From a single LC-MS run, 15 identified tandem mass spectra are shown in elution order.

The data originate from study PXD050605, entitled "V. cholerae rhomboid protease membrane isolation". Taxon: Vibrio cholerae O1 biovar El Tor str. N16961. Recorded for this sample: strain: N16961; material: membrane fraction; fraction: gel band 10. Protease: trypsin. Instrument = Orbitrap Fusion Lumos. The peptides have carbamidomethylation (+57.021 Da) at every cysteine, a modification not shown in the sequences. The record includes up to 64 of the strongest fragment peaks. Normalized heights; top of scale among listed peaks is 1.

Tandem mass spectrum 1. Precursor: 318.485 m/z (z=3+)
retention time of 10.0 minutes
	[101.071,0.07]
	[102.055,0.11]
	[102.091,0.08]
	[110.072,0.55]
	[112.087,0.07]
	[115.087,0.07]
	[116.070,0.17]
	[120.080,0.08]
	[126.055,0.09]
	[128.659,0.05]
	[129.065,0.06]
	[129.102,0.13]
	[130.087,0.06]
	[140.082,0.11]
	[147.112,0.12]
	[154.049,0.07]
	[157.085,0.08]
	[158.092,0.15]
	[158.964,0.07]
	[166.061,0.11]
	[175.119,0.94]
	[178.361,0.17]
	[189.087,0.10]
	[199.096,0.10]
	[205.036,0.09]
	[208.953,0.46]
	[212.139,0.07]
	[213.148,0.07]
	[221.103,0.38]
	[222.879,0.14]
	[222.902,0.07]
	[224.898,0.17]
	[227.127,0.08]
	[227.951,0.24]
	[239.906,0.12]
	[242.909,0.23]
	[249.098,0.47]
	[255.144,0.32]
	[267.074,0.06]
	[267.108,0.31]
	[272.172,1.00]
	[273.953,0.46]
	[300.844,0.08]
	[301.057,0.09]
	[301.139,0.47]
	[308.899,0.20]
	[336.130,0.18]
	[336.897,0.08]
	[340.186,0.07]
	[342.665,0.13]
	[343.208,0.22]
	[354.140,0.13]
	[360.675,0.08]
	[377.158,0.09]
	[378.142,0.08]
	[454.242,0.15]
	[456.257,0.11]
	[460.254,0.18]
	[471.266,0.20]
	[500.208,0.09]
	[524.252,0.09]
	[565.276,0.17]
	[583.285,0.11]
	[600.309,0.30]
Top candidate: SEHEQAPR, probability 99%
Marked peaks:
Q immonium	101.071
E immonium	102.055
H immonium	110.072
R-17 immonium	112.087
y1-17	158.092
y1	175.119
a2	189.087
y2-17	255.144
y2	272.172
b3-18	336.130
y3	343.208
b3	354.140
y6-17^2+	360.675
y4-17	454.242
y4	471.266
y5-17	583.285
y5	600.309

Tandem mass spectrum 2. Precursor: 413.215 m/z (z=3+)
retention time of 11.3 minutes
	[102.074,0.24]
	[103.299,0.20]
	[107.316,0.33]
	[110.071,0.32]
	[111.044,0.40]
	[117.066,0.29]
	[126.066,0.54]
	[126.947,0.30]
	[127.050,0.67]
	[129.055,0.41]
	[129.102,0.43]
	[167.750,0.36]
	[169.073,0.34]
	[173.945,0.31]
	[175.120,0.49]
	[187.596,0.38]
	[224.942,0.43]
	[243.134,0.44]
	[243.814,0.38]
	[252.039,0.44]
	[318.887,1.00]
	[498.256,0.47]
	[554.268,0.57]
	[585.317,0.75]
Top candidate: LESVSHHSSVR, probability 90%
Marked peaks:
H immonium	110.071
y1	175.120
b2	243.134
y9^2+	498.256
y10-17^2+	554.268
y5	585.317

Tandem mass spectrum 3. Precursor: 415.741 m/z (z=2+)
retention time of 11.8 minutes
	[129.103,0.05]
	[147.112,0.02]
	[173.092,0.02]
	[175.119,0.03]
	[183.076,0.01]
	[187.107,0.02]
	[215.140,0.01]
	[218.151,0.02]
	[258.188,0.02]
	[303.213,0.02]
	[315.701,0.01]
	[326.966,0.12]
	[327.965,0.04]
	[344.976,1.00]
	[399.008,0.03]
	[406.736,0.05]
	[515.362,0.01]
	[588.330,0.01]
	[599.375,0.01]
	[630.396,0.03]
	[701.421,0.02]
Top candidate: EADVLKR, probability 90%
Marked peaks:
a2	173.092
y1	175.119
b2-18	183.076
y4^2+	258.188
y2	303.213
y5^2+	315.701
p-18^2+	406.736
y4	515.362
y5	630.396
y6	701.421

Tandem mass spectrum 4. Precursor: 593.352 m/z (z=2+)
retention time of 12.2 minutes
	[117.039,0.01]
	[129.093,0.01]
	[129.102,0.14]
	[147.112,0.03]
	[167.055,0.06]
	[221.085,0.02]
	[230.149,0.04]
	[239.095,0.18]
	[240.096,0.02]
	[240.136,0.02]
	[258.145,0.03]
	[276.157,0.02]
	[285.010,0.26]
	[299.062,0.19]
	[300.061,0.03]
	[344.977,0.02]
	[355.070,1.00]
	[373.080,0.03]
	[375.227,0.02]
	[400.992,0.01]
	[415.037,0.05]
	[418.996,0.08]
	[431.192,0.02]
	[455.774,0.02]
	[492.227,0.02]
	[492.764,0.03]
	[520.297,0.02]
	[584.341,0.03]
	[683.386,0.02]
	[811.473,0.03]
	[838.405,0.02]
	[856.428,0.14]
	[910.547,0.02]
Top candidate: ARVENIKVEK, probability 90%
Marked peaks:
y1-18	129.102
y1	147.112
y2-18	258.145
y2	276.157
y3	375.227
b8^2+	455.774
b9^2+	520.297
p-18^2+	584.341
b6	683.386
b7	811.473
b8	910.547

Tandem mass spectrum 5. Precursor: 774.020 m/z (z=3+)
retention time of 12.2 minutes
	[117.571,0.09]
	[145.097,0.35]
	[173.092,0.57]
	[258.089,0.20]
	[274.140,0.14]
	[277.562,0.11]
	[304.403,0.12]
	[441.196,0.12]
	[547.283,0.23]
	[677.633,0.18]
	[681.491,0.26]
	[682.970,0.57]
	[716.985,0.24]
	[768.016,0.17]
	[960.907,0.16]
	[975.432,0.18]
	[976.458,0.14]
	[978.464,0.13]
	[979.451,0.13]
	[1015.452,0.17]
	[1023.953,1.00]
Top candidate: TATPCANRPNCVSTQDERDK, probability 90%
Marked peaks:
a2	145.097
b2	173.092
PC internal	258.089
b3	274.140
y4	547.283
y17^3+	682.970
p-18^3+	768.016
y16^2+	975.432
y17-17^2+	1015.452
y17^2+	1023.953

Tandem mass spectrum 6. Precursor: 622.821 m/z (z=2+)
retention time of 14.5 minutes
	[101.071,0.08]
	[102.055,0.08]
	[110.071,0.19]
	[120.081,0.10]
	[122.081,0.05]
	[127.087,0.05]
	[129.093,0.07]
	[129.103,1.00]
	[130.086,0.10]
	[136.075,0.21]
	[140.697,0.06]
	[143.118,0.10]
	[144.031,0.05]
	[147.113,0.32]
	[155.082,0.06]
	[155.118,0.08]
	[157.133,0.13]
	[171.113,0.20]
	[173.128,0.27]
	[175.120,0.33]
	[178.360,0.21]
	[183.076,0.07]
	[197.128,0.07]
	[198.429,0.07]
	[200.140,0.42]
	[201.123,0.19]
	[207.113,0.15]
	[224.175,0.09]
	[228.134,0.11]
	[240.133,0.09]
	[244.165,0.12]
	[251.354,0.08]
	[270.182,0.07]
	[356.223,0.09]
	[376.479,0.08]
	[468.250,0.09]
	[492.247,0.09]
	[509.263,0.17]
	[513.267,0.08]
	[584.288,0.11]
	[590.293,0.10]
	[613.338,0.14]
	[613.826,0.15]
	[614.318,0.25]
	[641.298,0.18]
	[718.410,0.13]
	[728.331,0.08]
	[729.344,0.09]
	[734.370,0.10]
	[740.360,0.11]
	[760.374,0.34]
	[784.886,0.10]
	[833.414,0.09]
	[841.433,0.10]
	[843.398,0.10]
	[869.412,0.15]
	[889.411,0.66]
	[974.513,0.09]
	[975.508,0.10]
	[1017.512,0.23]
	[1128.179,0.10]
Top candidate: NLKEFSHVDR, probability 90%
Marked peaks:
E immonium	102.055
H immonium	110.071
F immonium	120.081
y1	175.120
a2	200.140
b2	228.134
b3	356.223
b4-17	468.250
KEFS internal	492.247
y8^2+	509.263
p-18^2+	613.826
p-17^2+	614.318
y6	760.374
y7	889.411
y8	1017.512

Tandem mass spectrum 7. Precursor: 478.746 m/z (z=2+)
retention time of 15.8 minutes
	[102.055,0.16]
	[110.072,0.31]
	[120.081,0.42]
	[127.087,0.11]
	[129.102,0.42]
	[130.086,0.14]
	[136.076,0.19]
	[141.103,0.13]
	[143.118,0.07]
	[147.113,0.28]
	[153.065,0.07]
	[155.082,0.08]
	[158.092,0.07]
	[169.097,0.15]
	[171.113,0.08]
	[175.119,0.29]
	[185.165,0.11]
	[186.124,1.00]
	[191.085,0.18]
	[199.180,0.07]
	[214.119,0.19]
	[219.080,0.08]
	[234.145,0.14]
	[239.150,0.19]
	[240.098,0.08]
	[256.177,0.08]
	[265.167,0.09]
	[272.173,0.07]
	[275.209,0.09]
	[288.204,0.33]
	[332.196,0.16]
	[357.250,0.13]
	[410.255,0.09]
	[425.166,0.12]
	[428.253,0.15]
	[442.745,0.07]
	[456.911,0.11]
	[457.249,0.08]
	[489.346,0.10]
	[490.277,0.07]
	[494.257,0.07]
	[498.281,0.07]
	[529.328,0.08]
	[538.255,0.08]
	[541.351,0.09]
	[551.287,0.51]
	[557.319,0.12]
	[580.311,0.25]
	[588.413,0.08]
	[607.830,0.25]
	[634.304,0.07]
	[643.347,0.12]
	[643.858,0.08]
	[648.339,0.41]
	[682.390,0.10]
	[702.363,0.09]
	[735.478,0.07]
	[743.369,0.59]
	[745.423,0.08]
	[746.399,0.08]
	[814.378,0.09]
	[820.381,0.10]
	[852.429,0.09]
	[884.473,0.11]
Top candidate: NVYTFNAK, probability 95%
Marked peaks:
F immonium	120.081
y1-18	129.102
y1-17	130.086
Y immonium	136.076
y1	147.113
a2	186.124
b2	214.119
y3	332.196
y5	580.311
y6	743.369

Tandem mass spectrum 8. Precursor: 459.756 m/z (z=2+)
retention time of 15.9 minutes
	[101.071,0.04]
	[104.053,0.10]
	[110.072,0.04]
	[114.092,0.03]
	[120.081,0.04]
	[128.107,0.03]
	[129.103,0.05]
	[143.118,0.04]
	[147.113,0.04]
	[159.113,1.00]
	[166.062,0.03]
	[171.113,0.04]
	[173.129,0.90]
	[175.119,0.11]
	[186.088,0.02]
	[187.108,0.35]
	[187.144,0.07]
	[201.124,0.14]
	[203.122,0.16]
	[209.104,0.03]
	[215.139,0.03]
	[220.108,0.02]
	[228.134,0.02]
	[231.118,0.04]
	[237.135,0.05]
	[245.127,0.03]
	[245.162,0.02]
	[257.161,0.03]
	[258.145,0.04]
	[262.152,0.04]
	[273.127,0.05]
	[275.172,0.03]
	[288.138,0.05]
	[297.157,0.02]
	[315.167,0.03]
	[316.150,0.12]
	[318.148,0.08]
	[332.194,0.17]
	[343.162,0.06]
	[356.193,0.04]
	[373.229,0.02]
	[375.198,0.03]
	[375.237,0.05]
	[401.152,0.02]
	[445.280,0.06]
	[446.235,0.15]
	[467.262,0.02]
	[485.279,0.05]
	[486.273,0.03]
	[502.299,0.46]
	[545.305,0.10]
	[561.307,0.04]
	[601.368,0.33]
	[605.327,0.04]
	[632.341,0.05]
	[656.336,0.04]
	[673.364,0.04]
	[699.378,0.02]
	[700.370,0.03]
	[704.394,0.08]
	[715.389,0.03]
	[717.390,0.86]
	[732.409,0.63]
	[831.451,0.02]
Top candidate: SVMVGLGQK, probability 99%
Marked peaks:
Q immonium	101.071
M immonium	104.053
y1-18	129.103
GL-28 internal	143.118
y1	147.113
a2	159.113
GL internal	171.113
GQ internal	186.088
b2	187.108
VM-28 internal	203.122
GLG internal	228.134
VM internal	231.118
y2-18	257.161
y2-17	258.145
y2	275.172
MVG internal	288.138
y3-17	315.167
b3	318.148
y3	332.194
GLGQ internal	356.193
y4	445.280
y5	502.299
y6	601.368
y7-17	715.389
y7	732.409
Probably mixed in: KSTPFAAQVAAER (3+, m/z 459.25): y1 175.119, y3 375.198, y4 446.235, y5 545.305, b5 561.307, b6 632.341, y6 673.364

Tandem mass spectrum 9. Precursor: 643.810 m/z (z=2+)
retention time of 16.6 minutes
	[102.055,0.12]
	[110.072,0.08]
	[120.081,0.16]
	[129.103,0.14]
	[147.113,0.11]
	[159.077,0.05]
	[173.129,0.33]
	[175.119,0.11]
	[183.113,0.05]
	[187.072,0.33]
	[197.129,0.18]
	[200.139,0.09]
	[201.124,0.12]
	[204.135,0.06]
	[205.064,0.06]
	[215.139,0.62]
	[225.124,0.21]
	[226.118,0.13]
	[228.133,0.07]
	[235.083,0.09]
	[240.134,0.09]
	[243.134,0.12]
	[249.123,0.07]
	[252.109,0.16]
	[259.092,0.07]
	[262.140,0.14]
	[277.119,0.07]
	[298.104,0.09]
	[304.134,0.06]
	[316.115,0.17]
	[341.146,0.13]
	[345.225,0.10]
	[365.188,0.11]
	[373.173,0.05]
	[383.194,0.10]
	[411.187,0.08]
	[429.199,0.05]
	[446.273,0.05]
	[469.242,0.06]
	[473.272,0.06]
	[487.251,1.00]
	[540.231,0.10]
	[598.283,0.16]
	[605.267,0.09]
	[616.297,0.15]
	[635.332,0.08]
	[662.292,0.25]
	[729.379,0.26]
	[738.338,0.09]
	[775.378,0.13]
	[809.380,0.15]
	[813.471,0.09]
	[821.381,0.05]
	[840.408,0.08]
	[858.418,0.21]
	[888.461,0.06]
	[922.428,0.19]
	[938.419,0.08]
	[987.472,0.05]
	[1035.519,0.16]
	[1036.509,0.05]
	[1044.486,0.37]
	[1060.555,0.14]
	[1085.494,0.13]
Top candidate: NHLTMEDLSAR, probability 90%
Marked peaks:
E immonium	102.055
H immonium	110.072
y1	175.119
b2-17	235.083
b2	252.109
b3	365.188
y4	446.273
y7	821.381
y8	922.428
y9	1035.519
Probably mixed in: TVFEAGYNAGEK (2+, m/z 643.31): y1 147.113, b2 201.124, y7 738.338, y8 809.380, y9 938.419, y10 1085.494

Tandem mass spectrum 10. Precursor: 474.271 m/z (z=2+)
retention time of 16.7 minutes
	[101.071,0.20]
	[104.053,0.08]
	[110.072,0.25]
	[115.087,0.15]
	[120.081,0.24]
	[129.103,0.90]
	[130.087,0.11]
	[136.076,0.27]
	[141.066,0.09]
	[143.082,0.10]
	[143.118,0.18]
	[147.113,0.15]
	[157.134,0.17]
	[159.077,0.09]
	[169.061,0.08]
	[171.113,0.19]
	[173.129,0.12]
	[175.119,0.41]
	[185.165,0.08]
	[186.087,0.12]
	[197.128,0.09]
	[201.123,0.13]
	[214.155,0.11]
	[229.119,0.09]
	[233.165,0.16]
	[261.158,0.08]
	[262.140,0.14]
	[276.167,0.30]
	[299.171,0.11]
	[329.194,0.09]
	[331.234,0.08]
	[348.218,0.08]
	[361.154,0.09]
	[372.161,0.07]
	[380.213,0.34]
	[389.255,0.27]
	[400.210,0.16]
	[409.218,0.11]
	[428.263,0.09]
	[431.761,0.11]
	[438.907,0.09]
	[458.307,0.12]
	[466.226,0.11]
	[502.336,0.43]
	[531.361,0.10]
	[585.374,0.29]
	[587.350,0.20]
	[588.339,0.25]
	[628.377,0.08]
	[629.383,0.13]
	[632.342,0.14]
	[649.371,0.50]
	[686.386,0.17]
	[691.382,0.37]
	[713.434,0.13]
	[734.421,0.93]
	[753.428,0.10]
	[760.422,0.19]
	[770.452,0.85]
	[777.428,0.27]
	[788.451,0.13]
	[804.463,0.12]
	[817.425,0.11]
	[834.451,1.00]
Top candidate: IGQM[Oxidation]LLTR, probability 99%
Marked peaks:
Q immonium	101.071
M immonium	104.053
a2	143.118
b2	171.113
y1	175.119
y2	276.167
b3	299.171
y6-18^2+	380.213
y3	389.255
y7-17^2+	409.218
y4	502.336
y5-64	585.374
y5-17	632.342
y5	649.371
y6-64	713.434
y7-64	770.452
y6	777.428
y7-17	817.425
y7	834.451

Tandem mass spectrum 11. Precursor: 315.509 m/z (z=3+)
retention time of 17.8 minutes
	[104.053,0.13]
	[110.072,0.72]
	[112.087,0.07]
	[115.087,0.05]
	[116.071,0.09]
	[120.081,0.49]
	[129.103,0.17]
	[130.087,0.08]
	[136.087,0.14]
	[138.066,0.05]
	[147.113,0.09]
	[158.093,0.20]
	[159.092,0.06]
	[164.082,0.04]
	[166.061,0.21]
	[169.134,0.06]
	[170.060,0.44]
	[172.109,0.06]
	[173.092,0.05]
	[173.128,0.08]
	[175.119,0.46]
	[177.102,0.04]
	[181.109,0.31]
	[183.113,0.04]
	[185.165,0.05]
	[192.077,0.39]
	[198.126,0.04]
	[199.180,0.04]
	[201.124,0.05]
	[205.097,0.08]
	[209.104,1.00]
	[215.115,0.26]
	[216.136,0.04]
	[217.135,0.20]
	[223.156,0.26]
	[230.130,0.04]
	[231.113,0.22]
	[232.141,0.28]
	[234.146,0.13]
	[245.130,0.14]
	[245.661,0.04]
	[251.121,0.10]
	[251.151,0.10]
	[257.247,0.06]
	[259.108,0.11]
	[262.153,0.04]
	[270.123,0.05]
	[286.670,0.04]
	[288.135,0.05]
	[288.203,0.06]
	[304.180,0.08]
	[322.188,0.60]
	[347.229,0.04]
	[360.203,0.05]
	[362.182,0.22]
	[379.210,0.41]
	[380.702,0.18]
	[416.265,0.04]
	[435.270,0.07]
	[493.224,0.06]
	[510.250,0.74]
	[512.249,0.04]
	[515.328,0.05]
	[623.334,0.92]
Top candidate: LAHIMFGR, probability 99%
Marked peaks:
M immonium	104.053
H immonium	110.072
R-17 immonium	112.087
F immonium	120.081
y1-17	158.093
y1	175.119
FG-28 internal	177.102
AH-28 internal	181.109
FG internal	205.097
AH internal	209.104
y2-17	215.115
IM-28 internal	217.135
HI-28 internal	223.156
y2	232.141
IM internal	245.130
HI internal	251.151
b3-18	304.180
b3	322.188
y3-17	362.182
y3	379.210
y6^2+	380.702
b4	435.270
y4-17	493.224
y4	510.250
y5	623.334

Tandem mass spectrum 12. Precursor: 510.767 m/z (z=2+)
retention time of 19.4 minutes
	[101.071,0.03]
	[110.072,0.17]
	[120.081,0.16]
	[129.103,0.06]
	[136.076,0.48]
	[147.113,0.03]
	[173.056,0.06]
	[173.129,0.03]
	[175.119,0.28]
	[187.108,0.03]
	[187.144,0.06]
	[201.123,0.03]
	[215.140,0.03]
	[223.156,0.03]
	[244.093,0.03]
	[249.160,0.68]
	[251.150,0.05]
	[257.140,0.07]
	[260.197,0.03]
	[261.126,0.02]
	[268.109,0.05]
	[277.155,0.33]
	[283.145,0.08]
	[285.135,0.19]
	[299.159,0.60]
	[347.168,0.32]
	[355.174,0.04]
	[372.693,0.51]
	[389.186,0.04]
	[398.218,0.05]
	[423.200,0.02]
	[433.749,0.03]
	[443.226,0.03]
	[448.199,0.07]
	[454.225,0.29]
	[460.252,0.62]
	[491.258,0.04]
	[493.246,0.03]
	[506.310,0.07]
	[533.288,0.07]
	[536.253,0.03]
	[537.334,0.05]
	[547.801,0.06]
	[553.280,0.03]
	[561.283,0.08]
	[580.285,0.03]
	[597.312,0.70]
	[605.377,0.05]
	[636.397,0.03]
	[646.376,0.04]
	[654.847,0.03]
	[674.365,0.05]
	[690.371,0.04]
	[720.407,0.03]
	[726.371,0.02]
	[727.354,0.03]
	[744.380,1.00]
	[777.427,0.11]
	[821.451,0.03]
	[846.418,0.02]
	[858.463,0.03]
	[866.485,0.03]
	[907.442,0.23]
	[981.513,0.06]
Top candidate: LYFHLGDR, probability 99%
Marked peaks:
H immonium	110.072
F immonium	120.081
Y immonium	136.076
GD internal	173.056
y1	175.119
HL-28 internal	223.156
a2	249.160
HL internal	251.150
FH-28 internal	257.140
b2	277.155
FH internal	285.135
y5^2+	299.159
y3	347.168
y6^2+	372.693
FHL internal	398.218
HLGD internal	423.200
y4-17	443.226
YFH internal	448.199
y7^2+	454.225
y4	460.252
a4	533.288
b4	561.283
y5-17	580.285
y5	597.312
a5	646.376
b5	674.365
y6-18	726.371
y6-17	727.354
y6	744.380
b7	846.418
y7	907.442

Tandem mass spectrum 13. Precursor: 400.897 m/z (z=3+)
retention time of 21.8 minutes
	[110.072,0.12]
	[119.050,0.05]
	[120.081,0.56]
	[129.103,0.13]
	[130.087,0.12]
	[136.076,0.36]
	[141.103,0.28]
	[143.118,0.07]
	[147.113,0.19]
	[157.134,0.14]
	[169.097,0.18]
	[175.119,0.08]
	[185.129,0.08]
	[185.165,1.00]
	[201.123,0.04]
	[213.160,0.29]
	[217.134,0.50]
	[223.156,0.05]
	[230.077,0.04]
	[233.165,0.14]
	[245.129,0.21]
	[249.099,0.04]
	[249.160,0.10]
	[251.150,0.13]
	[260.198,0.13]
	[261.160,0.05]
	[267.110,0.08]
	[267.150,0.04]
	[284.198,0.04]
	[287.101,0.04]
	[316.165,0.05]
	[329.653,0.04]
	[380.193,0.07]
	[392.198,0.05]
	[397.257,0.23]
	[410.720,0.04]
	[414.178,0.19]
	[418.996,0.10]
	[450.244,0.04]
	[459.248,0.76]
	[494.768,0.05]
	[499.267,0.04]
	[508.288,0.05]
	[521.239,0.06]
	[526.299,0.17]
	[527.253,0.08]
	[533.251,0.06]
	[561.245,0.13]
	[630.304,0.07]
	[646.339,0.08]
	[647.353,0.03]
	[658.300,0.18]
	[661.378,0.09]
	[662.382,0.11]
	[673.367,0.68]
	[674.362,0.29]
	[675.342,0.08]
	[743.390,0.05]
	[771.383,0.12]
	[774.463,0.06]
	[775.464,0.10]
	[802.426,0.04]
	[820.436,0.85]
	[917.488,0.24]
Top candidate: VIAPFFEHLK, probability 99%
Marked peaks:
H immonium	110.072
F immonium	120.081
y1-18	129.103
y1-17	130.087
AP-28 internal	141.103
y1	147.113
IA-28 internal	157.134
AP internal	169.097
IA internal	185.129
a2	185.165
b2	213.160
PF-28 internal	217.134
HL-28 internal	223.156
PF internal	245.129
EH-18 internal	249.099
HL internal	251.150
y2	260.198
EH internal	267.110
b3	284.198
APF internal	316.165
EHL internal	380.193
PFF internal	392.198
y3	397.257
y6^2+	410.720
FEH internal	414.178
y7-18^2+	450.244
y7^2+	459.248
y8^2+	494.768
y4-18	508.288
PFFE internal	521.239
y4	526.299
FFEH internal	561.245
PFFEH internal	658.300
y5	673.367
PFFEHL internal	771.383
y6-18	802.426
y6	820.436
y7	917.488

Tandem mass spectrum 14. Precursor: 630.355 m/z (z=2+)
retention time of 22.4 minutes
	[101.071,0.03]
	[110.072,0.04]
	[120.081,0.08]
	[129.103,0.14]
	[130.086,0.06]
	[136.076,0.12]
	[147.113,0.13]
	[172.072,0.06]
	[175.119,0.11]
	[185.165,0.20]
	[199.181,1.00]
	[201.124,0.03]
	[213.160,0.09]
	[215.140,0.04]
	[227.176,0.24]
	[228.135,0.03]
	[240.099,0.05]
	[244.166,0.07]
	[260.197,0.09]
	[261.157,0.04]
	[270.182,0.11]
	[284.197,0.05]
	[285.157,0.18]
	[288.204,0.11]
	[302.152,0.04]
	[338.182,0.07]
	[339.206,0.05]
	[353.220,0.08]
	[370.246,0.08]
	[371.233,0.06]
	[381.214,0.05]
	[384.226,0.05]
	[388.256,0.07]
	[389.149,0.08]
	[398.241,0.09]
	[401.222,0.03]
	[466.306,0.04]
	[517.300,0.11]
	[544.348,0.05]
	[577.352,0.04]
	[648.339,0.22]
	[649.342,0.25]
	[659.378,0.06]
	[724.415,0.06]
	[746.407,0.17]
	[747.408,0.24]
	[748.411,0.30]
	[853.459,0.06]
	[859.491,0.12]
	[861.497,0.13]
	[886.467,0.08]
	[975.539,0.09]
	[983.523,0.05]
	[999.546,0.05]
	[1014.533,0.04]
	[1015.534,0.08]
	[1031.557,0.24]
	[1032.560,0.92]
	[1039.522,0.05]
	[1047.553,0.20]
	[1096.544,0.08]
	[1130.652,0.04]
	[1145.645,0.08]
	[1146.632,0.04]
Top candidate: VLGMLSDGLLNK, probability 99%
Marked peaks:
y1-18	129.103
y1-17	130.086
y1	147.113
a2	185.165
b2	213.160
y2	261.157
b3	270.182
b4	401.222
y5	544.348
y6	659.378
y7	746.407
y8	859.491
b9	886.467
y10	1047.553
Probably mixed in: LIGNLVMEQLK (2+, m/z 629.37): b2 227.176, y2 260.197, b3 284.197, y3 388.256, b4 398.241, y4 517.300, y5 648.339, y6 747.408, y9 1031.557

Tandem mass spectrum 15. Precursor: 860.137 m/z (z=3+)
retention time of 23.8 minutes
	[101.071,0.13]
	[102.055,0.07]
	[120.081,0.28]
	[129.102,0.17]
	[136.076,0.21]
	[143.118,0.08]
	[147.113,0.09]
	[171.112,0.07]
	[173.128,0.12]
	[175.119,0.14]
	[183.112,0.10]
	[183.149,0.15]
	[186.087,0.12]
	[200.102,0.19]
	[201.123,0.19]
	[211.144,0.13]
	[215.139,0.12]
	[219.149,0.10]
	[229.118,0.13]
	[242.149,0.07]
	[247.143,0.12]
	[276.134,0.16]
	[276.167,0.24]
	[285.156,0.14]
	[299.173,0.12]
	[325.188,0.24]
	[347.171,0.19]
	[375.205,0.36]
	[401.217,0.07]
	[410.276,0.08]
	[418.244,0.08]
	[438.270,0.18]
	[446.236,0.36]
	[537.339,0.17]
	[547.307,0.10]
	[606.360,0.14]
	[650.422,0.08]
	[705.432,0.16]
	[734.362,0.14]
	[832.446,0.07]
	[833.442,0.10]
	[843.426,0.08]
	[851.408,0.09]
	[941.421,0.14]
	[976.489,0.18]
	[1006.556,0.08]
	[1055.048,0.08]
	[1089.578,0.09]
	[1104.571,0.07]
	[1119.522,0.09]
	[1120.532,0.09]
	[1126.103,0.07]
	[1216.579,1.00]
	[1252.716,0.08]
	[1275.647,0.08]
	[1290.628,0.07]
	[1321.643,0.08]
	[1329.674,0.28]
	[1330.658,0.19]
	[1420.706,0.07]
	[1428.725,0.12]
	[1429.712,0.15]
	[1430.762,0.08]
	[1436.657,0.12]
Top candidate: VFQAVPAPLNLVIPPHMYLSDTR, probability 90%
Marked peaks:
Q immonium	101.071
F immonium	120.081
Y immonium	136.076
y1	175.119
a2	219.149
b2	247.143
y2	276.167
QAV internal	299.173
PLN internal	325.188
FQA internal	347.171
b3	375.205
a4	418.244
PLNL internal	438.270
b4	446.236
PLNLV internal	537.339
PAPLNL internal	606.360
PLNLVI internal	650.422
y9	1119.522
y9 M+1	1120.532
y10	1216.579
y11	1329.674
y12	1428.725